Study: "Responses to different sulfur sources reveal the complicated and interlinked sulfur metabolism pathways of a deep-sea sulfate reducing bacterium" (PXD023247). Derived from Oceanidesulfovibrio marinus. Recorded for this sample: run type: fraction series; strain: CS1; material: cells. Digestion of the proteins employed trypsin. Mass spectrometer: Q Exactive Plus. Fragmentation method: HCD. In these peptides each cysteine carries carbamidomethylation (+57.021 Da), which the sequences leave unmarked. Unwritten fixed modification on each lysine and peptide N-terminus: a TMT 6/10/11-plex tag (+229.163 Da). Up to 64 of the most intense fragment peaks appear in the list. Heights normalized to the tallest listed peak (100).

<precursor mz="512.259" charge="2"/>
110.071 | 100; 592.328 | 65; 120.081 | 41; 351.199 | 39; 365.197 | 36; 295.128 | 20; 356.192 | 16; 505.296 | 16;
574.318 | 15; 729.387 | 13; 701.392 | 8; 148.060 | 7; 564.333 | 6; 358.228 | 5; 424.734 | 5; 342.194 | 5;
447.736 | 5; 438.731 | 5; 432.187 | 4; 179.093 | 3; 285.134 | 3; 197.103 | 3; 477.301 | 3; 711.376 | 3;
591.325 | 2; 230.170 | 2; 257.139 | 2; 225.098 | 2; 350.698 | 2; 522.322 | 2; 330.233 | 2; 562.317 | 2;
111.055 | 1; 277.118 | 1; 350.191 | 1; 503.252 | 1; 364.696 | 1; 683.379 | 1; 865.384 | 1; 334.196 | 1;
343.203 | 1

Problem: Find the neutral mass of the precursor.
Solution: From (m/z − 1.00728) × 2 we get 1022.503 Da.

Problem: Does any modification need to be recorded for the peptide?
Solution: No.

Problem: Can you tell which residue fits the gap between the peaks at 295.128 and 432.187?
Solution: With a residue mass of 137.059, histidine (H) matches the gap of 137.059.

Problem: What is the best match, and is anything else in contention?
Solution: GAFSHFE [very high]

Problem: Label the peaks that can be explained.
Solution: {"110.071": "immonium H", "592.328": "b4", "120.081": "immonium F", "365.197": "b5++", "295.128": "y2", "356.192": "b5-H2O++", "505.296": "b3", "574.318": "b4-H2O", "729.387": "b5", "701.392": "a5", "148.060": "y1", "564.333": "a4", "358.228": "b2", "438.731": "b6++", "432.187": "y3", "285.134": "internal-HF", "197.103": "internal-SH-CO", "477.301": "a3", "711.376": "b5-H2O", "230.170": "tag ion", "257.139": "internal-HF-CO", "225.098": "internal-SH", "330.233": "a2", "277.118": "y2-H2O", "503.252": "p-H2O++"}

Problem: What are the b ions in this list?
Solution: b2, b3, b4, b5 and b6.

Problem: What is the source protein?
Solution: Sirohydrochlorin cobaltochelatase (E8L03_07730, A0ABX6NDZ4), residues 299 to 305; number of other genes with the same peptide: 1.

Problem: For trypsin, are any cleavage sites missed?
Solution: The peptide contains none.

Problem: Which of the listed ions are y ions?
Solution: y1, y2 and y3.